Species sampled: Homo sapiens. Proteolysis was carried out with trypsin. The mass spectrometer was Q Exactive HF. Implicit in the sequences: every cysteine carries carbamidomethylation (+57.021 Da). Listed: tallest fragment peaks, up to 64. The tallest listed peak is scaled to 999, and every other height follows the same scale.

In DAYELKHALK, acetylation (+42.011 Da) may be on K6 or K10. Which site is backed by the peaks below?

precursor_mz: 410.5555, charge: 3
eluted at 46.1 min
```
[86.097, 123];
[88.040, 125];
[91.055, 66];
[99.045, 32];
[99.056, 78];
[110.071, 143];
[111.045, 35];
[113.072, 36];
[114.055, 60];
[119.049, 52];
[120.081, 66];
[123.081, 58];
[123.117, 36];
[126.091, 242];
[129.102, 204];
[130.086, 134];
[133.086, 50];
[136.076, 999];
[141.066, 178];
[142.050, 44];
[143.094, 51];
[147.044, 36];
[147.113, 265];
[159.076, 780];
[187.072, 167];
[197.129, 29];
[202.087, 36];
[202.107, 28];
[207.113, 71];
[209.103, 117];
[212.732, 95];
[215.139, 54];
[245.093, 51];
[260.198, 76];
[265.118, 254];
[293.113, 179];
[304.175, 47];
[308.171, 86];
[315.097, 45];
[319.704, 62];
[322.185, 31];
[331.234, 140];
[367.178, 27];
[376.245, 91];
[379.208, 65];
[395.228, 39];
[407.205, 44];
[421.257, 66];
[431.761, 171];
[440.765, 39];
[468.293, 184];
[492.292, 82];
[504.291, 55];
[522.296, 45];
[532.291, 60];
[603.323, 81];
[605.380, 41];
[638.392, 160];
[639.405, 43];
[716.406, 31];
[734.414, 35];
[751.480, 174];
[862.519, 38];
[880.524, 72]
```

y1 at 147.113, y3 at 331.234 and y4 at 468.293 will fit K6 but will not fit K10. The answer is K6, corresponding to DAYELK(+42.01)HALK.

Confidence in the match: 99%
Ion assignments:
147.113 y1
260.198 y2
331.234 y3
468.293 y4
638.392 y5
319.704 y5^2
751.480 y6
376.245 y6^2
880.524 y7
440.765 y7^2
522.296 y8^2
187.072 b2
129.102 y1-H2O
130.086 y1-NH3
862.519 y7-H2O
431.761 y7-H2O^2
88.040 a1
159.076 a2
209.103 HA internal
265.118 YE-CO internal
293.113 YE internal
308.171 K(+42.01)H internal
322.185 HAL internal
379.208 K(+42.01)HA internal
421.257 LK(+42.01)H internal
492.292 LK(+42.01)HA internal
86.097 Imm-L/I
110.071 Imm-H
126.091 Imm-K(ac)-NH3
136.076 Imm-Y